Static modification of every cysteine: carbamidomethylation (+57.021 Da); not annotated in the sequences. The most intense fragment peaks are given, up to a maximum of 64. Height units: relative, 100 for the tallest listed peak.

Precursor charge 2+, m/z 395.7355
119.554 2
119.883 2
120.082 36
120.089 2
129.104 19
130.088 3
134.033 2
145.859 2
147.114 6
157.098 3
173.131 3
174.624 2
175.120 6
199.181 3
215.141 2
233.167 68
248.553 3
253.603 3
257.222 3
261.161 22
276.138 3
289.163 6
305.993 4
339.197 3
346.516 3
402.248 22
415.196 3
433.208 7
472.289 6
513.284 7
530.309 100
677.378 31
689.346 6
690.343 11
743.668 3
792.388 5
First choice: LFQLNR
Estimated confidence: very strong, 98%
Modifications: none | Chemical formula: C36H59N11O9 | Theoretical neutral mass: 789.4497 Da | Precursor mass error: +8.5 ppm | Protein match: Spectrin beta chain, non-erythrocytic 1 (SPTBN1, Q01082) | Location: 1700-1705 | Neutral mass: 789.456 Da | Stretches of unproven order: none
Annotated peaks:
175.120  y1
289.163  y2
402.248  y3
530.309  y4
677.378  y5
339.197  y5++
261.161  b2
513.284  y4-NH3
233.167  a2
276.138  int FQ
120.082  Imm-F

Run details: The sample was obtained from Homo sapiens. Digestion enzyme: trypsin. Fragmentation mode: HCD.